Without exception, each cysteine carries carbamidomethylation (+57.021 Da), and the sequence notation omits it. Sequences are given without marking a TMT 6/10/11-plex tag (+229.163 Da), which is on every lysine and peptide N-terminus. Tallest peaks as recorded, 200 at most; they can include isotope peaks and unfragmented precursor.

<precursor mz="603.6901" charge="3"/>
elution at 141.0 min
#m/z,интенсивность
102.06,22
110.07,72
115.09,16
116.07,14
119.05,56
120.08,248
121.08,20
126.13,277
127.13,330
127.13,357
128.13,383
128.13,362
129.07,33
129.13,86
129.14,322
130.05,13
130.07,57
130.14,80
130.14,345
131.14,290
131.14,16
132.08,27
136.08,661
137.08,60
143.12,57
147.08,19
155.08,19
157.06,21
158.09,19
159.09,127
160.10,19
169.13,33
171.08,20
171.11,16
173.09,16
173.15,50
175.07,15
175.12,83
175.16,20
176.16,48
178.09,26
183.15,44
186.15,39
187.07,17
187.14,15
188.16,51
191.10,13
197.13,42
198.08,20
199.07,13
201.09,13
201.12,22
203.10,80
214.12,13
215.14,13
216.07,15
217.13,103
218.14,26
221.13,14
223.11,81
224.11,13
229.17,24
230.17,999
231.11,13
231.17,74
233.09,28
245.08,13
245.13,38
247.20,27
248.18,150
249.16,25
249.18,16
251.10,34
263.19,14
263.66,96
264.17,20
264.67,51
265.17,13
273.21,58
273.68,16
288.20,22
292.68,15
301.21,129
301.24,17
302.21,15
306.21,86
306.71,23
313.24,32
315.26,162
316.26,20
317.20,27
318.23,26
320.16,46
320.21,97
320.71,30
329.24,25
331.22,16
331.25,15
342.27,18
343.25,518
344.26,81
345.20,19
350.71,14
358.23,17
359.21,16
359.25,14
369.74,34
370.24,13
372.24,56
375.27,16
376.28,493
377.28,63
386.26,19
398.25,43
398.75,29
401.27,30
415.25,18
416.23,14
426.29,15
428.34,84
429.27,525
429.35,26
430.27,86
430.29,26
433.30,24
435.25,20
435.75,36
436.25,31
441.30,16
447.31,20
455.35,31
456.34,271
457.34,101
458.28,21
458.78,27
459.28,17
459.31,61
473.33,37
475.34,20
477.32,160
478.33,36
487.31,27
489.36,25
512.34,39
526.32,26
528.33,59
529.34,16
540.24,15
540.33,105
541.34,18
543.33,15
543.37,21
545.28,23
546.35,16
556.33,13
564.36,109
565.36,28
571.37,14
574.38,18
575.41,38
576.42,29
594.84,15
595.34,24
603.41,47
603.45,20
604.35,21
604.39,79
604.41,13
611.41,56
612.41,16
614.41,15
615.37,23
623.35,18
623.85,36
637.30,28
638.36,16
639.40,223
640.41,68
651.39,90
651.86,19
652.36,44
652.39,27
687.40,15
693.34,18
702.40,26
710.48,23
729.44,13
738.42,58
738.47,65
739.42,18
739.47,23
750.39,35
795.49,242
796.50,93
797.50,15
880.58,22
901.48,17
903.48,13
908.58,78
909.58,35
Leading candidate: AQPLVGLYSSSTK
ID confidence: confident, 99%
Next best: none
Mods: only the fixed ones
Calculated mass: 1808.0449 Da
Explained intensity: 57%
Bond coverage: 12 of 12
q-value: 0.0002
Precursor neutral mass: 1808.048 Da
What each peak is: 376.28 [y1+], 477.32 [y2+], 564.36 [y3+], 651.39 [y4+], 738.42 [y5+], 901.48 [y6+], 301.21 [b1+], 429.27 [b2+], 526.32 [b3+], 639.40 [b4+], 738.47 [b5+], 795.49 [b6+], 908.58 [b7+], 359.25 [y1-NH3+], 459.31 [y2-H2O+], 546.35 [y3-H2O+], 273.68 [y3-H2O++], 273.21 [a1+], 401.27 [a2+], 611.41 [a4+], 710.48 [a5+], 880.58 [a7+], 136.08 [immonium Y], 230.17 [tag ion], 126.13 [reporter], 127.13 [reporter], 127.13 [reporter], 128.13 [reporter], 128.13 [reporter], 129.13 [reporter], 129.14 [reporter], 130.14 [reporter], 130.14 [reporter], 131.14 [reporter], 131.14 [reporter], 137.08 [immonium Y isotope], 231.17 [tag ion isotope], 302.21 [b1+ isotope], 377.28 [y1+ isotope], 430.27 [b2+ isotope], 478.33 [y2+ isotope], 565.36 [y3+ isotope], 612.41 [a4+ isotope], 640.41 [b4+ isotope], 652.39 [y4+ isotope], 739.42 [y5+ isotope], 739.47 [b5+ isotope], 796.50 [b6+ isotope], 797.50 [b6+ 2nd isotope], 909.58 [b7+ isotope]

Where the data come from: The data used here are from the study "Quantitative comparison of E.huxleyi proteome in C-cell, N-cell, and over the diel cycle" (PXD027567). This one is from Emiliania huxleyi. Enzyme used for proteolysis: trypsin. Fragment spectra were generated by HCD and measured on Q Exactive HF.